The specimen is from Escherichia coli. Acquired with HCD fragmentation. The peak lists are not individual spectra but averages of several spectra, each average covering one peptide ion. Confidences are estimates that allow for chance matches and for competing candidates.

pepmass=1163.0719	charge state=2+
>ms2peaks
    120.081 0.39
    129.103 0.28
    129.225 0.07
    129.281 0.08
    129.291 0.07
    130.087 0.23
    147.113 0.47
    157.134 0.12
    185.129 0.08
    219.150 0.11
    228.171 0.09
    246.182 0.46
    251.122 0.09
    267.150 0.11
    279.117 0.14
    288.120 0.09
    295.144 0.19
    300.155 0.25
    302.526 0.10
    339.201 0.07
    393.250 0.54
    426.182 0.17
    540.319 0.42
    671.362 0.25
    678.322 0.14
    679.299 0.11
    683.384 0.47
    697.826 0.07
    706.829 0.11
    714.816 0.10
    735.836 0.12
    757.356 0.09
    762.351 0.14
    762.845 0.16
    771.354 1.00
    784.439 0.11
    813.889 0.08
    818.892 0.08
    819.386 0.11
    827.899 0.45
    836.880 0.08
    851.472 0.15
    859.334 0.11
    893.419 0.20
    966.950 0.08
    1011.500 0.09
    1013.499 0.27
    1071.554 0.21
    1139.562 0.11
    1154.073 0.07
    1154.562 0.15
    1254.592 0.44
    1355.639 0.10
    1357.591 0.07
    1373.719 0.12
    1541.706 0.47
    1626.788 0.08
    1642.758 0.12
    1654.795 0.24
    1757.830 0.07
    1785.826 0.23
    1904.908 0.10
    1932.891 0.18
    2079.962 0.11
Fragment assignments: b14++ at 771.354, y3 at 393.250, y1 at 147.113, b6 at 683.384, b14 at 1541.706, y2 at 246.182, b15++ at 827.899, b11 at 1254.592, y4 at 540.319, immonium F at 120.081, y1-H2O at 129.103, y17++ at 1013.499, y5 at 671.362, b3 at 300.155, b15 at 1654.795, b16 at 1785.826, y1-NH3 at 130.087, y9 at 1071.554, b16++ at 893.419, internal FF at 295.144, b17 at 1932.891, internal MFF at 426.182, b14-NH3++ at 762.845, p-NH3++ at 1154.562, b8 at 851.472, b12++ at 678.322, b14-H2O++ at 762.351, internal MF at 279.117, y14 at 1642.758, a2 at 157.134, b10 at 1139.562, b18 at 2079.962, y6 at 784.439, b13++ at 706.829, b15-NH3++ at 819.386, internal FF-CO at 267.150, a17 at 1904.908, b12 at 1355.639, internal TGE at 288.120, b9 at 1011.500, internal MF-CO at 251.122, y2-H2O at 228.171, b2 at 185.129, b15-H2O++ at 818.892, b17++ at 966.950, a15 at 1626.788, a16 at 1757.830, b13-H2O++ at 697.826, p-H2O++ at 1154.073
Putative peptide: AIDLNRPAC[Carbamidomethyl]QDTGEIMFFVK
Match confidence: near certain
Elemental formula: C102H161N27O31S2
Calculated mass: 2324.1293 Da
Intensity explained: 89%
Backbone bonds with an ion: 15 of 19
Stretches of unproven order: A1-I2, L4-R6, P7-A8